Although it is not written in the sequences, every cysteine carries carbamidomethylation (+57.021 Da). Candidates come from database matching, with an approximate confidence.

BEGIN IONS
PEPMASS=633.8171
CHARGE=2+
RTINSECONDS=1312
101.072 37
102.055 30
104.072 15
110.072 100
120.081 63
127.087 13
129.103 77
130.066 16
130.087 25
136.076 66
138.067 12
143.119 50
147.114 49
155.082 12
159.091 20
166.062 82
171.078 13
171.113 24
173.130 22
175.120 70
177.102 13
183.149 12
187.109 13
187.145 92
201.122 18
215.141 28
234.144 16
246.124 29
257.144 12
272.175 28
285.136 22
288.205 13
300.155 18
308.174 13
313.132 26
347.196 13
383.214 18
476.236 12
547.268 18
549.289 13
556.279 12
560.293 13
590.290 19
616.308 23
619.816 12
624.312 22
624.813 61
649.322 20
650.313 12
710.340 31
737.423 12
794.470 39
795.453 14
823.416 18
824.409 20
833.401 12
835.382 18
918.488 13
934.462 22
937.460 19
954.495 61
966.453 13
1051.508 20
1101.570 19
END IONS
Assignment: (fo)-HFCGGALIHAR (0.80)
Observed mass: 1265.620 Da
Fragment annotation:
mz,ion
110.072,imm. H
120.081,imm. F
138.067,a1
166.062,b1
175.120,y1
285.136,a2
313.132,b2
383.214,y3
624.813,prec-H2O++
794.470,y8
937.460,y9-NH3
954.495,y9
1101.570,y10

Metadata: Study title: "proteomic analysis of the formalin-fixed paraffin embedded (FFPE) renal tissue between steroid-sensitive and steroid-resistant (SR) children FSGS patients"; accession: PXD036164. The biological source of the sample is Homo sapiens. The proteins underwent trypsin digestion. The spectra come from Q Exactive HF, and fragmentation was by HCD.